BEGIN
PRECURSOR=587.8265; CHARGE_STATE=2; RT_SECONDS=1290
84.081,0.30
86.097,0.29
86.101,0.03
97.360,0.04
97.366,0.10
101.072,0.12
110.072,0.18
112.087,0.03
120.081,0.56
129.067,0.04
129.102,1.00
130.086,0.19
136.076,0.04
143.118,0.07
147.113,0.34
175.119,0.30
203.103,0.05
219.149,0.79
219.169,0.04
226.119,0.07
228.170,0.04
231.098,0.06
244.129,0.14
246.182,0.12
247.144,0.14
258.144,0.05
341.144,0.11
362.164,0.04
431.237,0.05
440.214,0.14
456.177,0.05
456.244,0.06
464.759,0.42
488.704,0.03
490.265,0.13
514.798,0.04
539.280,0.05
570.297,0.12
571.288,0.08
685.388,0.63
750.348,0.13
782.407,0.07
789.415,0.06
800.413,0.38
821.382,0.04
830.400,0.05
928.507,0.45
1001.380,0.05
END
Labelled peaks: 147.113 (y1) | 246.182 (y2) | 685.388 (y6) | 800.413 (y7) | 928.507 (y8) | 464.759 (y8(2+)) | 247.144 (b2) | 490.265 (b4) | 830.400 (b7) | 129.102 (y1-H2O) | 130.086 (y1-NH3) | 228.170 (y2-H2O) | 782.407 (y7-H2O) | 456.244 (y8-NH3(2+)) | 570.297 (b5-NH3) | 219.149 (a2) | 244.129 (internal-KD) | 341.144 (internal-PNE) | 440.214 (internal-PNEV) | 539.280 (internal-PNEVV) | 84.081 (immonium K-NH3) | 120.081 (immonium F)
Proposed sequence: FVKDPNEVVK 99%
Calculated mass: 1173.6394 Da | Mass error: -0.8 ppm | Share of listed intensity explained: 75% | Cleavages seen: 6 of 9 | From protein: Small ribosomal subunit protein bS1 (Pden_4458, A1BAH8) | Neutral mass: 1173.638 Da | Order not shown by the fragments: F1-V2, P5-E7

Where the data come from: The sample was taken from Paracoccus denitrificans SD1. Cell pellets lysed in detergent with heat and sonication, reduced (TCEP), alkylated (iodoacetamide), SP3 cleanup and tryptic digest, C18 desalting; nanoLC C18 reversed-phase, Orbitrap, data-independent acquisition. Experimental condition: material: cells. Protein cleavage by trypsin. Peptides were fragmented with HCD and the spectra were recorded on Orbitrap Exploris 480.